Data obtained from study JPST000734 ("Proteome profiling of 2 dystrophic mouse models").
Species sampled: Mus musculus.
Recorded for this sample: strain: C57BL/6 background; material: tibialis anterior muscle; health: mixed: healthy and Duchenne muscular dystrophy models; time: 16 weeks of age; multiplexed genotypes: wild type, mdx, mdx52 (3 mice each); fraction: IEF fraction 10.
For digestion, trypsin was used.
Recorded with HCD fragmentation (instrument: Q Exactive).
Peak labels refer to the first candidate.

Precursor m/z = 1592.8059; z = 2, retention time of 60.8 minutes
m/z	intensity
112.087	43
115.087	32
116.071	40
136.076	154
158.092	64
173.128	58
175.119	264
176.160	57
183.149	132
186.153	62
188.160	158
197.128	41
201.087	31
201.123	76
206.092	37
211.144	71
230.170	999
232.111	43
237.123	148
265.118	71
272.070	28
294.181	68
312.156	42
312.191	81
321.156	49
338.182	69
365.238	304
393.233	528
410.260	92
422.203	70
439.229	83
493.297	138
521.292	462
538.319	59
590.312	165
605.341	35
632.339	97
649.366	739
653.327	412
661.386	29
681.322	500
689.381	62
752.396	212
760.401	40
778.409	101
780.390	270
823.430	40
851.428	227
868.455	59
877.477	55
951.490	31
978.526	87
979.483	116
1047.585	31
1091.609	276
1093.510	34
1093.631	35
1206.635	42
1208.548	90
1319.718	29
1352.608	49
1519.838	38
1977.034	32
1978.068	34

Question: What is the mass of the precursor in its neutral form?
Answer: 3183.597 Da. Working: subtract the proton mass 1.00728 from the m/z, then multiply by 2.

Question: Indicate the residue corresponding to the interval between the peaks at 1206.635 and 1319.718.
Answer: Here the gap is 113.083, a match for leucine or isoleucine (L/I) with its residue mass of 113.084.

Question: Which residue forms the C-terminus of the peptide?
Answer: R = arginine.

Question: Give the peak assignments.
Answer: 175.119 is y1 | 338.182 is y2 | 439.229 is y3 | 649.366 is y5 | 778.409 is y6 | 877.477 is y7 | 978.526 is y8 | 1091.609 is y9 | 1206.635 is y10 | 1319.718 is y11 | 1519.838 is y13 | 393.233 is b1 | 521.292 is b2 | 681.322 is b3 | 780.390 is b4 | 851.428 is b5 | 979.483 is b6 | 1208.548 is b8 | 1352.608 is b10 | 158.092 is y1-NH3 | 321.156 is y2-NH3 | 422.203 is y3-NH3 | 632.339 is y5-NH3 | 760.401 is y6-H2O | 365.238 is a1 | 493.297 is a2 | 653.327 is a3 | 752.396 is a4 | 823.430 is a5 | 951.490 is a6 | 173.128 is SI-CO internal | 183.149 is PI-CO internal | 201.087 is AE internal | 201.123 is SI internal | 211.144 is PI internal | 237.123 is TY-CO internal | 265.118 is TY internal | 294.181 is PIT-H2O internal | 312.191 is PIT internal | 112.087 is immonium R-NH3 | 136.076 is immonium Y | 230.170 is cleaved tag

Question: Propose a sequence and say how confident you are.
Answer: [TMT6plex]-YQC[Carbamidomethyl]VAQNDSGIAESILDLTVEPITYR
Estimated confidence: confident

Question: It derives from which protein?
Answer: Isoform 3 of Titin (Ttn, A2ASS6-3), residues 4185 to 4210.

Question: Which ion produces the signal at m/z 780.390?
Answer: For m/z 780.390, the assignment is b4: the first 4 residues (YQCV), charge 1+.

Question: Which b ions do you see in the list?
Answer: b1, b2, b3, b4, b5, b6, b8 and b10.

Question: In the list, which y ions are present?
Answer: y1, y2, y3, y5, y6, y7, y8, y9, y10, y11 and y13.